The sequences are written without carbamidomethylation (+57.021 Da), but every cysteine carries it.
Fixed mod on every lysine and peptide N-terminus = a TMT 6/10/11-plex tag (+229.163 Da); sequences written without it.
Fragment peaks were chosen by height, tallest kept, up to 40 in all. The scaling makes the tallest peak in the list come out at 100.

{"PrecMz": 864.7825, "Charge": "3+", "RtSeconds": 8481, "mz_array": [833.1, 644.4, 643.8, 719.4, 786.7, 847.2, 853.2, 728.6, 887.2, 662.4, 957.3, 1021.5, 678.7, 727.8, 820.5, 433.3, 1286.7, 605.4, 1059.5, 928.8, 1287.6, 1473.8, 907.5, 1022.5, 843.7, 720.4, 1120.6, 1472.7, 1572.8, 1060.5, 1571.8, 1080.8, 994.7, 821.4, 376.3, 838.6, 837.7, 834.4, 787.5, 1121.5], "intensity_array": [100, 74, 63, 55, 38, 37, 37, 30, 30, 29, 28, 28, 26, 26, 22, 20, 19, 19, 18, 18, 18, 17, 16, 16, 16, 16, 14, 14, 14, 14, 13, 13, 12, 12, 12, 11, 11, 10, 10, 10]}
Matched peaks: y1 +K at 376.3, y2 +G at 433.3, y4 +N[+0.9840]G at 605.4, y5 +G at 662.4, y6 +G at 719.4, y7 +T at 820.5, y8 +S at 907.5, y9 +N at 1021.5, y10 +V at 1120.6, b9 at 1059.5, b11 +NI at 1286.7, b11^2+ at 643.8, b13 +SV at 1472.7, b14 +V at 1571.8, b14^2+ at 786.7, b15^2+ +N at 843.7, b16^2+ +S at 887.2, b19^2+ +TGG at 994.7, b21^2+ +N[+0.9840]G at 1080.8, b13-H2O^2+ at 727.8, b15-H2O^2+ at 834.4, b17-H2O^2+ at 928.8, b18-H2O^2+ at 957.3, y6 M+1 at 720.4, y7 M+1 at 821.4, y9 M+1 at 1022.5, b9 M+1 at 1060.5, y10 M+1 at 1121.5, b11 M+1 at 1287.6, b14 M+1 at 1572.8
Proposed peptide: LSGDGMGP[+15.9949]VNISVVNSTGGN[+0.9840]GGK (prob. 0.70); or LSGDGM[+15.9949]GPVNISVVNSTGGN[+0.9840]GGK (prob. 0.25)
Taxon: Mus musculus

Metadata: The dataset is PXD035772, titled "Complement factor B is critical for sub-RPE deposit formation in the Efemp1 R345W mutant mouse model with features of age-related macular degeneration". The material is from Mus musculus. Protease for the digest: trypsin. The fragmentation method was CID, and the measurements were made on Orbitrap Fusion Lumos. Fragment masses are of low resolution, good to about 0.5 m/z.